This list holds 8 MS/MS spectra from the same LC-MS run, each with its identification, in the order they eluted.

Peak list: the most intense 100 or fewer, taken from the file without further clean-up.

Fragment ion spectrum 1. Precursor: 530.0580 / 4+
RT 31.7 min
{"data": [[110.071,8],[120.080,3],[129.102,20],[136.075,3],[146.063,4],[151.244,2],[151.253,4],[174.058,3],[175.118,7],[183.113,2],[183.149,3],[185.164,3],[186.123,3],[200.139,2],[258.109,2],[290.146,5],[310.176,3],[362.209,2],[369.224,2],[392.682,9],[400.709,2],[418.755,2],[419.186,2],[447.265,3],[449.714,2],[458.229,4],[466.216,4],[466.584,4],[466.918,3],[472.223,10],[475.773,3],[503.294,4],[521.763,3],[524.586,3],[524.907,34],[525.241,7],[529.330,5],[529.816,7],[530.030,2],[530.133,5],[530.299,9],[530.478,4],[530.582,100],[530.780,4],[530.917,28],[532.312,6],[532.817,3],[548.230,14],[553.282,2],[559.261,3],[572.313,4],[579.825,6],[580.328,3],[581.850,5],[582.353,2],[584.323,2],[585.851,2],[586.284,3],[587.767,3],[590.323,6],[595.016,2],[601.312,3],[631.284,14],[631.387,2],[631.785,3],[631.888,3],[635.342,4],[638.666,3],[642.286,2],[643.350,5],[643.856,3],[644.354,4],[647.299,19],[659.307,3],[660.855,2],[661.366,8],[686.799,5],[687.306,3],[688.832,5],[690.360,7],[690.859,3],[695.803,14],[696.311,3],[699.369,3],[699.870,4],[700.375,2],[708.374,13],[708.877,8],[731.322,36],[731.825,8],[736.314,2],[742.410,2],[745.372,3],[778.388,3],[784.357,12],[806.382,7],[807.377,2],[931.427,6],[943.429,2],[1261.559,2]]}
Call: GKIIKPLQYQSTVASGTVAR
Confidence: probable, 90%
Modifications: none | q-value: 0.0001 | Protein match: Nucleolar GTP-binding protein 2 (GNL2, Q13823) | Location: 54-73
Peak assignments:
ion	m/z
imm(Y)	136.075
y1	175.118
b2	186.123
y5	503.294
y6-H2O	572.313
y6	590.323
y7-H2O	643.350
y7-H2O iso1	644.354
y7	661.366
Looks chimeric with: KAESGWFHVEEDR, charge 3, m/z 530.58; its peaks: b2 200.139, y2 290.146, y3 419.186, y4 548.230, y5 647.299, y6 784.357, b7 806.382, y7 931.427, y10 1261.559

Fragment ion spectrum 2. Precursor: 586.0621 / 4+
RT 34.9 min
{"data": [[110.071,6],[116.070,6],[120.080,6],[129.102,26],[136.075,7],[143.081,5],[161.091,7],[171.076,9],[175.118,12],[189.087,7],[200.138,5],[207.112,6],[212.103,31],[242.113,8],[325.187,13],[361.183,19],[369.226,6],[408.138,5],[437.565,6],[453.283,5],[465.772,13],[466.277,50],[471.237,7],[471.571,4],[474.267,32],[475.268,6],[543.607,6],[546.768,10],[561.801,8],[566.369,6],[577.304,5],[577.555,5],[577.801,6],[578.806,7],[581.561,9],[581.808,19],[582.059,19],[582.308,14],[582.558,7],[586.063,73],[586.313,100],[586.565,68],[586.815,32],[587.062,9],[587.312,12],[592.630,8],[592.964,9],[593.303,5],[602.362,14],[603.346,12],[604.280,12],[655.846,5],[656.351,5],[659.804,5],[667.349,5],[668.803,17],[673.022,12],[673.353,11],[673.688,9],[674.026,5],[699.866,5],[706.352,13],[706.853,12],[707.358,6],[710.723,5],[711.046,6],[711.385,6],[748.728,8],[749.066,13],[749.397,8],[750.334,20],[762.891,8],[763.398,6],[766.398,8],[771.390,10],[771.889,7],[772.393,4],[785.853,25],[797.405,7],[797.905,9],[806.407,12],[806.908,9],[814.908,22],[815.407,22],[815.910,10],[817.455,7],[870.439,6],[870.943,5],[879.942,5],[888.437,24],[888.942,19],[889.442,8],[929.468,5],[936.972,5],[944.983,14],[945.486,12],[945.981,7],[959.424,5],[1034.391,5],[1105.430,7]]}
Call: PNIKIFSGSSHQDLSQKIADR
Confidence: confident, 99%
Modifications: none | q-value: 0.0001
Peak assignments:
ion	m/z
imm(H)	110.071
imm(F)	120.080
y1	175.118
b2	212.103
b3	325.187
y3	361.183
y11+++	437.565
b4	453.283
y8++	465.772
b13+++	471.237
b13+++ iso1	471.571
y4	474.267
y4 iso1	475.268
y15+++	543.607
y20++++	561.801
b5	566.369
y10-NH3++	578.806
p-H2O++++	581.561
p-NH3++++	581.808
p-NH3++++ iso1	582.059
p-NH3++++ iso2	582.308
p-NH3++++ iso3	582.558
p++++	586.063
p++++ iso1	586.313
p++++ iso2	586.565
p++++ iso3	586.815
y16+++	592.630
y16+++ iso1	592.964
y16+++ iso2	593.303
y5	602.362
y11++	655.846
y11++ iso1	656.351
y18+++	673.022
y18+++ iso1	673.353
y18+++ iso2	673.688
y18+++ iso3	674.026
b13++	706.352
b13++ iso1	706.853
b13++ iso2	707.358
y19+++	710.723
y20+++	748.728
y20+++ iso1	749.066
y20+++ iso2	749.397
b14++	762.891
b14++ iso1	763.398
y14++	771.390
y14++ iso1	771.889
y14++ iso2	772.393
b15-H2O++	797.405
b15-NH3++	797.905
b15++	806.407
b15++ iso1	806.908
y15++	814.908
y15++ iso1	815.407
y15++ iso2	815.910
y7	817.455
b16++	870.439
b16++ iso1	870.943
y16++	888.437
y16++ iso1	888.942
y16++ iso2	889.442
y17++	944.983
y17++ iso1	945.486
y17++ iso2	945.981
Looks chimeric with: STAYEDYYYHPPPR, charge 3, m/z 586.93; its peaks: b2 189.087, y3 369.226, y4 466.277, y6 766.398, y7 929.468

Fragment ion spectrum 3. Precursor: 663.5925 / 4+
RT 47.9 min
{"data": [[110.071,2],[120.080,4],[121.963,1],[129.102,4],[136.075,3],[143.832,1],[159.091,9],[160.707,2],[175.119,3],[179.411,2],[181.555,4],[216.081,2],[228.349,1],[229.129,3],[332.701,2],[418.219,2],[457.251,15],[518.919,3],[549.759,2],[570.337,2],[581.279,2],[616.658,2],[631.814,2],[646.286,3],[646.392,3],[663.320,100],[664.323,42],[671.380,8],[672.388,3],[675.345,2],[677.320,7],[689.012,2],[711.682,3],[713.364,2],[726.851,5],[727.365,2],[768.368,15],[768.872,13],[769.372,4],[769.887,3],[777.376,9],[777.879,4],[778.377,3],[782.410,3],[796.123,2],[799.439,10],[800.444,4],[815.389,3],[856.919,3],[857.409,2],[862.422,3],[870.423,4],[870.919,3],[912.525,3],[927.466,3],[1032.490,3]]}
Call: RAVTTLDGHGGQC(+57.02)VTWLQTLPQGR
Confidence: probable, 90%
Modifications: carbamidomethylation on C13 | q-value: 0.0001 | Protein match: Guanine nucleotide-binding protein subunit beta-like protein 1 (GNB1L, Q9BYB4) | Location: 58-81
Peak assignments:
ion	m/z
imm(H)	110.071
imm(W)	159.091
y1	175.119
y4++	229.129
y4	457.251
y5	570.337
y6	671.380
y6 iso1	672.388
b13++	677.320
b14++	726.851
b15-H2O++	768.368
b15-H2O++ iso1	768.872
b15-H2O++ iso2	769.372
b15++	777.376
b15++ iso1	777.879
b15++ iso2	778.377
y7-NH3	782.410
y7	799.439
y7 iso1	800.444
b16++	870.423
b16++ iso1	870.919
y8	912.525
b19-H2O++	1032.490

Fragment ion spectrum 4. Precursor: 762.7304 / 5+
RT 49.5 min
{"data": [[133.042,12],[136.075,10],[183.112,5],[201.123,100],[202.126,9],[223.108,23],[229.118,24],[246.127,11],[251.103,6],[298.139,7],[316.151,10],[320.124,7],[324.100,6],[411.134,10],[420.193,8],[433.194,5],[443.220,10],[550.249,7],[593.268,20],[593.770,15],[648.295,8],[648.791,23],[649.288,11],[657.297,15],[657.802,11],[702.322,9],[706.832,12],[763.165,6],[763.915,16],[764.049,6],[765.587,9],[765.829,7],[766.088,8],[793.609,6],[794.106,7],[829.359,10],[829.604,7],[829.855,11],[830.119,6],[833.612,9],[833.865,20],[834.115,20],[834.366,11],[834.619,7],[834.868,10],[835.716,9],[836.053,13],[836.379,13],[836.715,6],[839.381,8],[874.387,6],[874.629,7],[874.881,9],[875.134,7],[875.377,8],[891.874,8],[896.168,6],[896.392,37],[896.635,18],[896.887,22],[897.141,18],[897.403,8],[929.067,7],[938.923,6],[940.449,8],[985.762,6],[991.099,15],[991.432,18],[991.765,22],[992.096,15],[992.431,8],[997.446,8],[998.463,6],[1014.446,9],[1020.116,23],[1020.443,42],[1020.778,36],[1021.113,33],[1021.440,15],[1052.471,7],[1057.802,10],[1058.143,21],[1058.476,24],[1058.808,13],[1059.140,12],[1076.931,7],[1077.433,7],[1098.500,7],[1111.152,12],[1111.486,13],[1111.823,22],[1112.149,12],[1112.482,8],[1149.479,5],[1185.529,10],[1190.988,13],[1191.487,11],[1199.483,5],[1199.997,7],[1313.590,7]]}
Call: DLSYC(+57.02)LSGMYDHRYGDSEFTVQSTTGHC(+57.02)VHMR
Confidence: confident, 99%
Modifications: carbamidomethylation on C5 and carbamidomethylation on C28 | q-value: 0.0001 | Protein match: Heterogeneous nuclear ribonucleoprotein F (HNRNPF, P52597) | Location: 263-294
Peak assignments:
ion	m/z
imm(C(cam))	133.042
imm(Y)	136.075
a2	201.123
a2 iso1	202.126
internal SY-CO	223.108
b2	229.118
internal SY	251.103
b3-H2O	298.139
b3	316.151
internal YC(+57.02)	324.100
internal SYC(+57.02)	411.134
y6++	420.193
y3	443.220
y10++	593.268
y10++ iso1	593.770
y11-H2O++	648.295
y11-NH3++	648.791
y11-NH3++ iso1	649.288
y11++	657.297
y11++ iso1	657.802
y5	702.322
y12++	706.832
y21+++	835.716
y21+++ iso1	836.053
y6	839.381
b8	896.392
y16++	938.923
b26+++	991.099
b26+++ iso1	991.432
b26+++ iso2	991.765
b26+++ iso3	992.096
y8	997.446
y26+++	1020.116
y26+++ iso1	1020.443
y26+++ iso2	1020.778
y26+++ iso3	1021.113
y27+++	1057.802
y27+++ iso1	1058.143
y27+++ iso2	1058.476
y27+++ iso3	1058.808
y9	1098.500
y28+++	1111.152
y28+++ iso1	1111.486
y28+++ iso2	1111.823
y28+++ iso3	1112.149
y10	1185.529
b20-NH3++	1190.988
b20-NH3++ iso1	1191.487
b20++	1199.483
y11	1313.590

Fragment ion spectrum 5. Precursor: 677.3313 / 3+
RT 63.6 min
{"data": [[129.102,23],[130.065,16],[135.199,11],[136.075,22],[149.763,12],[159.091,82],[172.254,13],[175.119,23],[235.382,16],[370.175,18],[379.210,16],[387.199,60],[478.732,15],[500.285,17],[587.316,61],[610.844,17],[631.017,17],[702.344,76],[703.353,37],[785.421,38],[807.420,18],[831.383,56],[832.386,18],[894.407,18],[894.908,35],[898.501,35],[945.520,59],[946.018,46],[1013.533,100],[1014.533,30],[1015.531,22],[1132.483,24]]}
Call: GELRDTILDWEDSLPDR
Confidence: confident, 99%
Modifications: none | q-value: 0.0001 | Protein match: NAD-dependent protein deacylase sirtuin-6 (SIRT6, Q8N6T7) | Location: 179-195
Peak assignments:
ion	m/z
imm(W)	159.091
y1	175.119
y3-NH3	370.175
y3	387.199
y4	500.285
y5	587.316
y6	702.344
y6 iso1	703.353
b7	785.421
y7	831.383
y7 iso1	832.386
b8	898.501
b9	1013.533
b9 iso1	1014.533
b9 iso2	1015.531
y9	1132.483

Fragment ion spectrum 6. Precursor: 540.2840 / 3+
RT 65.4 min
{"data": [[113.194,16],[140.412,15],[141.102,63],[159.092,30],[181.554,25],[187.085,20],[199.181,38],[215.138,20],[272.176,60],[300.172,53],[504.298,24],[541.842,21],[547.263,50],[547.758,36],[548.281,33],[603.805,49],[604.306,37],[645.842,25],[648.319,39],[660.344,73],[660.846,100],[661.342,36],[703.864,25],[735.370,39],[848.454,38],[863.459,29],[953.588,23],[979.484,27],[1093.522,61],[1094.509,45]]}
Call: LWLLDDSKTWWR
Confidence: probable, 90%
Modifications: none | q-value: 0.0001 | Protein match: Cytoplasmic protein NCK2 (NCK2, O43639) | Location: 29-40
Peak assignments:
ion	m/z
imm(W)	159.092
a2	272.176
b2	300.172
y8++	547.263
y9++	603.805
y9++ iso1	604.306
y4	648.319
y10++	660.344
y10++ iso1	660.846
y10++ iso2	661.342
y6	863.459
y8	1093.522

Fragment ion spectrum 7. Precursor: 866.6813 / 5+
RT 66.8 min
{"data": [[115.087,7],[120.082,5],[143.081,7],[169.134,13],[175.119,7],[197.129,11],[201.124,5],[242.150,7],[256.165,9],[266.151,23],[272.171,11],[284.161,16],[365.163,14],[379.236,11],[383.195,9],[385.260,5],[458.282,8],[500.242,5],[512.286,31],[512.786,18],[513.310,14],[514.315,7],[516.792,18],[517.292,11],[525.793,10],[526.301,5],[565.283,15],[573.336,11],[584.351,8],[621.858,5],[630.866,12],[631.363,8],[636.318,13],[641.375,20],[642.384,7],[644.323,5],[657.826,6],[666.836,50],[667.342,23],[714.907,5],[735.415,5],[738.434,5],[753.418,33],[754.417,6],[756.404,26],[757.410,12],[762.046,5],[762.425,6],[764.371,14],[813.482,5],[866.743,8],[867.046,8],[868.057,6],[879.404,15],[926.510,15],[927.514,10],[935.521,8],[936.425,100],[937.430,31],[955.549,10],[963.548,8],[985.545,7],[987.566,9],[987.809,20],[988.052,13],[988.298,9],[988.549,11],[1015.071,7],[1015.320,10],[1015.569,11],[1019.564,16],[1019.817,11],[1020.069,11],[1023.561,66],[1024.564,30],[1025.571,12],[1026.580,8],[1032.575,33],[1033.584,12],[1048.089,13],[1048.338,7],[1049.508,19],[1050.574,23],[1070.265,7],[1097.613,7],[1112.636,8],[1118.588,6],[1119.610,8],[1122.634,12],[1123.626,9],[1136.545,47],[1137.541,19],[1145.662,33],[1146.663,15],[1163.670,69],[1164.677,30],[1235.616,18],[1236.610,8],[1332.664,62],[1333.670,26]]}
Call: AALQEELQLC(+57.02)KGLVQALQTKVTQQGLKMVVPGLDGAQIPR
Confidence: probable, 90%
Modifications: carbamidomethylation on C10 | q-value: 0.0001 | Protein match: Fatty acid synthase (FASN, P49327) | Location: 1132-1171
Peak assignments:
ion	m/z
a2	115.087
b2	143.081
y1	175.119
b3	256.165
y2	272.171
y5-NH3++	284.161
internal PGLD	383.195
y3	385.260
internal KMVV	458.282
y10++	512.286
y10++ iso1	512.786
y4	513.310
y4 iso1	514.315
y5	584.351
y6	641.375
y7	756.404
y7 iso1	757.410
y9	926.510
y9 iso1	927.514
y10	1023.561
y10 iso1	1024.564
y10 iso2	1025.571
y10 iso3	1026.580
y11	1122.634

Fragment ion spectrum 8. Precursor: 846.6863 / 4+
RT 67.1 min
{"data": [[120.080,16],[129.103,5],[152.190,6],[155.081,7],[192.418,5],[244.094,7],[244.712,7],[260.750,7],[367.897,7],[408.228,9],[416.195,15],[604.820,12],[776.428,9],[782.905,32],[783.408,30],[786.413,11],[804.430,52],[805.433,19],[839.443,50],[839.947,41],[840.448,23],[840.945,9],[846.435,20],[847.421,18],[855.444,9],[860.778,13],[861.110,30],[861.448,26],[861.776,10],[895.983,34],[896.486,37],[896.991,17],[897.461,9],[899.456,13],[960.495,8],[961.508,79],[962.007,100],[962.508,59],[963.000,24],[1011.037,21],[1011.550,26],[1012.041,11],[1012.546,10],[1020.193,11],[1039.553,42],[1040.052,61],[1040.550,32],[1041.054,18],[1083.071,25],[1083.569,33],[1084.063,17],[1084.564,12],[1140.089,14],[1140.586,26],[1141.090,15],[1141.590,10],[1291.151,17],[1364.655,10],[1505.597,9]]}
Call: VGGPPPEGLPGFNSGVMLLNLEAMRQSPLYSR
Confidence: probable, 90%
Modifications: none | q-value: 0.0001 | Protein match: Xyloside xylosyltransferase 1 (XXYLT1, Q8NBI6) | Location: 277-308
Peak assignments:
ion	m/z
imm(F)	120.080
a2	129.103
internal GP	155.081
b5	408.228
internal PGFN	416.195
y10++	604.820
y13++	782.905
y13++ iso1	783.408
b9-H2O	786.413
b9	804.430
b9 iso1	805.433
y14++	839.443
y14++ iso1	839.947
y14++ iso2	840.448
y14++ iso3	840.945
y23+++	860.778
y23+++ iso1	861.110
y23+++ iso2	861.448
y23+++ iso3	861.776
y15++	895.983
y15++ iso1	896.486
y15++ iso2	896.991
y26+++	960.495
y16++	961.508
y16++ iso1	962.007
y16++ iso2	962.508
y17++	1011.037
y18++	1039.553
y18++ iso1	1040.052
y18++ iso2	1040.550
y18++ iso3	1041.054
y19++	1083.071
y19++ iso1	1083.569
y19++ iso2	1084.063
y19++ iso3	1084.564
y20++	1140.089
y20++ iso1	1140.586
y20++ iso2	1141.090
y20++ iso3	1141.590

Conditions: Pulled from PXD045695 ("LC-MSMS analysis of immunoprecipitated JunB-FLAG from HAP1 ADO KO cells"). The sample derives from Homo sapiens. Flag-Trap immunoprecipitation of JUNB-FLAG, on-bead reduction (DTT), alkylation (chloroacetamide), overnight Arg-C digestion, C18 desalting; nanoLC (Ultimate 3000, EASY-spray) coupled to Orbitrap Eclipse, label-free DDA. Recorded for this sample: strain: HAP1; material: cells; genotype: ADO knockout, transfected with JUNB-FLAG plasmid; health: chronic myelogenous leukemia derived cell line; treatment: non-targeting control siRNA; dose: 25 nM siRNA; medium: IMDM; extract: JUNB-FLAG immunoprecipitation (Flag-Trap), Arg-C digest. Spectra were acquired by HCD fragmentation; the instrument was Orbitrap Eclipse.